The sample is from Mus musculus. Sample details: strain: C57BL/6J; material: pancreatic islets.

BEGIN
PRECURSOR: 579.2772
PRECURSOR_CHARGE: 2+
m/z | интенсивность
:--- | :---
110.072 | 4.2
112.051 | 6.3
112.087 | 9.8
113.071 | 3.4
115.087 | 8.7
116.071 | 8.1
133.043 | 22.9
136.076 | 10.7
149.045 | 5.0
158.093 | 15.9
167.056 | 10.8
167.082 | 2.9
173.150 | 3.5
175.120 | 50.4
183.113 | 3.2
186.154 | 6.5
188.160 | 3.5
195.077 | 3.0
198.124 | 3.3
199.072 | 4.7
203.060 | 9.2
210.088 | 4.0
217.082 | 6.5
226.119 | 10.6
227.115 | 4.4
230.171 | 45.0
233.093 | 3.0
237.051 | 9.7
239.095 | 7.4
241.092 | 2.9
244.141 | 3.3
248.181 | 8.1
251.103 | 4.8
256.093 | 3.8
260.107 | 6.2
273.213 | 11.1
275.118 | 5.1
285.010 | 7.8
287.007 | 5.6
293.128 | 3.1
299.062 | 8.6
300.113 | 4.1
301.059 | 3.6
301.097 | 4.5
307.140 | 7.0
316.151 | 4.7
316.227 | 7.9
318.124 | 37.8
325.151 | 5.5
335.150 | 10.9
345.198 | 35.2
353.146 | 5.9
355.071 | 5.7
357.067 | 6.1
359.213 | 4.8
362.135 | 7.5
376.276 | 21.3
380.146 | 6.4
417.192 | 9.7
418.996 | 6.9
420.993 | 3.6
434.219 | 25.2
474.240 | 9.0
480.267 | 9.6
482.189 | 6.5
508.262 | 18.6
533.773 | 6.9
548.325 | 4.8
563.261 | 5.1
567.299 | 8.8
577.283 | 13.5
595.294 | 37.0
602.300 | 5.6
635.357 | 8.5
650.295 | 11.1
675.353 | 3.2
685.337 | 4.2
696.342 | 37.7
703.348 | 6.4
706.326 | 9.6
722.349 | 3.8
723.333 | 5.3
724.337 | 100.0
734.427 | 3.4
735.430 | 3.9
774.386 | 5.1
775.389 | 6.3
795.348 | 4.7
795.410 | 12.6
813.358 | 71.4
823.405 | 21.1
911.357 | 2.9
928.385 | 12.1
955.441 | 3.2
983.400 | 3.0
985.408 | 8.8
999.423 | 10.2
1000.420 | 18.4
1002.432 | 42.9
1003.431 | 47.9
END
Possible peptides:
* [TMT6plex]-N[Deamidated]YSEVC[Carbamidomethyl]R | very strong, 99%
Mods: a TMT 6/10/11-plex tag on the N-terminus, deamidation on N1 and carbamidomethylation on C6 | Intensity explained: 58% | Backbone bonds with an ion: 6 of 6 | Taxon: Mus musculus | Residues the ladder does not order: none
Fragment ions:
| m/z | ion |
|---|---|
| 175.120 | y1 |
| 335.150 | y2 |
| 434.219 | y3 |
| 563.261 | y4 |
| 650.295 | y5 |
| 813.358 | y6 |
| 345.198 | b1 |
| 508.262 | b2 |
| 595.294 | b3 |
| 724.337 | b4 |
| 823.405 | b5 |
| 158.093 | y1-NH3 |
| 318.124 | y2-NH3 |
| 417.192 | y3-NH3 |
| 795.348 | y6-H2O |
| 577.283 | b3-H2O |
| 706.326 | b4-H2O |
| 480.267 | a2 |
| 567.299 | a3 |
| 696.342 | a4 |
| 795.410 | a5 |
| 199.072 | internal-SE-H2O |
| 217.082 | internal-SE |
| 233.093 | internal-YS-H2O |
| 251.103 | internal-YS |
| 260.107 | internal-VC[Carbamidomethyl] |
| 316.151 | internal-SEV |
| 362.135 | internal-YSE-H2O |
| 380.146 | internal-YSE |
| 112.087 | R-NH3 immonium |
| 133.043 | C(cam) immonium |
| 136.076 | Y immonium |
| 230.171 | whole tag |